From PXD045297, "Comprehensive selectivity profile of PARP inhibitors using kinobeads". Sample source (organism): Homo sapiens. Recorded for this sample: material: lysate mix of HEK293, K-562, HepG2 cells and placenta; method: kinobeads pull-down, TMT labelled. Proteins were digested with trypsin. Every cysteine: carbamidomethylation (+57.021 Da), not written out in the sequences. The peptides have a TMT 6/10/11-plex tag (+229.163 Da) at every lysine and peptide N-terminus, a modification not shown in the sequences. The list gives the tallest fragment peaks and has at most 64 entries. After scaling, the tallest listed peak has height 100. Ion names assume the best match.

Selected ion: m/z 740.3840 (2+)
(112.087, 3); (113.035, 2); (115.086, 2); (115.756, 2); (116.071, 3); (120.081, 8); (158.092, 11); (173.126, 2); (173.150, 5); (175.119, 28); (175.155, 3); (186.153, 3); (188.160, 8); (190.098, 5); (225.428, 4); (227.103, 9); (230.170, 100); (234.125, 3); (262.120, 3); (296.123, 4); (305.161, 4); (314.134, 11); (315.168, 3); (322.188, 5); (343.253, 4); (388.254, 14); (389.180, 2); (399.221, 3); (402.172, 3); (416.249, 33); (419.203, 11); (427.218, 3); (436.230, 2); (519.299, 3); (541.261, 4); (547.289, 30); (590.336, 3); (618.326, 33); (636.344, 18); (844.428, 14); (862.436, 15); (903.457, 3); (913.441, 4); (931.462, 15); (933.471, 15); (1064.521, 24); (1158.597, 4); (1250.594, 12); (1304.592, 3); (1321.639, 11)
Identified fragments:
175.119  y(1) +R
322.188  y(2) +F
436.230  y(3) +N
636.344  y(5) +SI
862.436  y(7) +PE
933.471  y(8) +A
1064.521  y(9) +M
416.249  b(1) +W
547.289  b(2) +M
618.326  b(3) +A
844.428  b(5) +PE
931.462  b(6) +S
1158.597  b(8) +IN
158.092  y(1)-NH3
305.161  y(2)-NH3
419.203  y(3)-NH3
913.441  b(6)-H2O
388.254  a(1)
519.299  a(2)
590.336  a(3)
903.457  a(6)
227.103  internal PE
234.125  internal NF-CO
262.120  internal NF
296.123  internal PES-H2O
314.134  internal PES
315.168  internal SIN
427.218  internal PESI
541.261  internal PESIN
112.087  immonium R-NH3
120.081  immonium F
230.170  intact tag
Peptide: WMAPESINFR (very strong)
Mods: only the fixed ones
Calculated mass: 1478.7543 Da
Share of listed intensity explained: 85%
Backbone bonds with an ion: 8 of 9
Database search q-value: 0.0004
Protein: Focal adhesion kinase 1 (PTK2, Q05397)
Residues: 588-597
Protein's organism: Homo sapiens
Neutral mass: 1478.753 Da